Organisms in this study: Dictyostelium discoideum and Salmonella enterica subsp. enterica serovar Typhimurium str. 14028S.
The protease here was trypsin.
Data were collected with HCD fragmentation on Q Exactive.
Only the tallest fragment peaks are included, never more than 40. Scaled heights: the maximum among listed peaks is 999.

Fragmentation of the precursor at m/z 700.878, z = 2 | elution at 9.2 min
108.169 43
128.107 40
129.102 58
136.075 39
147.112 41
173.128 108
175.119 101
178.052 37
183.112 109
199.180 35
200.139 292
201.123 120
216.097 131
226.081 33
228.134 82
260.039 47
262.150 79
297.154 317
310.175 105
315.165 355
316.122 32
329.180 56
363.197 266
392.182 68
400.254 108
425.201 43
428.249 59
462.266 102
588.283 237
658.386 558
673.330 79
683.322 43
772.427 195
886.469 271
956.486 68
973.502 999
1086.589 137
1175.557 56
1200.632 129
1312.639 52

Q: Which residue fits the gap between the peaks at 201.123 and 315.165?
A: gap=114.042; residue=asparagine (N); residue mass=114.043

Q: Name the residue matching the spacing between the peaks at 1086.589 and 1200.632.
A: Peak-to-peak difference 114.043; matches asparagine (N), residue mass 114.043.

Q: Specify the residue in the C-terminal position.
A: Arginine, i.e. R.

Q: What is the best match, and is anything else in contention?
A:
#1 VTNISNNPVVTSR, probability 99%

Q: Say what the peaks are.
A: a(2) = 173.128; y(1) = 175.119; b(2)-H2O = 183.112; internal-NI-CO = 200.139; b(2) = 201.123; internal-TN = 216.097; internal-NI = 228.134; y(2) = 262.150; b(3)-H2O = 297.154; b(3) = 315.165; internal-SNN = 316.122; internal-TNI = 329.180; y(3) = 363.197; a(4) = 400.254; b(4) = 428.249; y(4) = 462.266; y(6) = 658.386; y(7) = 772.427; y(8) = 886.469; y(9) = 973.502; y(10) = 1086.589; y(11) = 1200.632

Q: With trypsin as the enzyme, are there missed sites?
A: None present.

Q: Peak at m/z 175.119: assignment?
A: m/z 175.119 is y(1): the last residue (R), charge 1+.

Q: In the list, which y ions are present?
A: y1, y2, y3, y4, y6, y7, y8, y9, y10 and y11.